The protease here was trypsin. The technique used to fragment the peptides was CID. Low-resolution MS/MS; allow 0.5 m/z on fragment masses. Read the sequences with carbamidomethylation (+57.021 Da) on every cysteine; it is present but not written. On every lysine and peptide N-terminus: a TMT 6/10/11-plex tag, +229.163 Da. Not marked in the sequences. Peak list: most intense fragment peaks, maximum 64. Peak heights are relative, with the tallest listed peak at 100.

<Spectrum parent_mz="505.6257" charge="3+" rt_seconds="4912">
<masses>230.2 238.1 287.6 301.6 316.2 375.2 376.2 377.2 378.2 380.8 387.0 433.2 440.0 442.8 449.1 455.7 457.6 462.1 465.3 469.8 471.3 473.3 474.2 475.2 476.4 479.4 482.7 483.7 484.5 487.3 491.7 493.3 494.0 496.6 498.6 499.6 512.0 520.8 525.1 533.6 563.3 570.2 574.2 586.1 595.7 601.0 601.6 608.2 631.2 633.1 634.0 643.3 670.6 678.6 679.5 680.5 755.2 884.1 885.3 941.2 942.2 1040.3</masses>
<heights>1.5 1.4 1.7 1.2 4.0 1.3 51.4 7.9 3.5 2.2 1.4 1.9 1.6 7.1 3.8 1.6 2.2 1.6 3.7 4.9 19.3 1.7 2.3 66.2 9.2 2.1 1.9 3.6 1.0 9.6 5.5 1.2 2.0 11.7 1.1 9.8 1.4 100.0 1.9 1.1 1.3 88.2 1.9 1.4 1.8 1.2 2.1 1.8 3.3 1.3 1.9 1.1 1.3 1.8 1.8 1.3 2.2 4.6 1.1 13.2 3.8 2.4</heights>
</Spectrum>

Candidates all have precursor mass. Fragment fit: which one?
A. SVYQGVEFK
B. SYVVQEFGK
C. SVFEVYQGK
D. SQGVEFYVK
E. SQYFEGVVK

(E)

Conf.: secure
Peak labels: y1 = 376.2, y2 = 475.2, y4 = 631.2, y4²⁺ = 316.2, y5²⁺ = 380.8, b4 = 755.2, b5 = 884.1, b5²⁺ = 442.8, b6 = 941.2, b6²⁺ = 471.3, b7 = 1040.3, b7²⁺ = 520.8, b8²⁺ = 570.2, p-H2O³⁺ = 499.6, y1 M+1 = 377.2, y2 M+1 = 476.4, b5 M+1 = 885.3, b6 M+1 = 942.2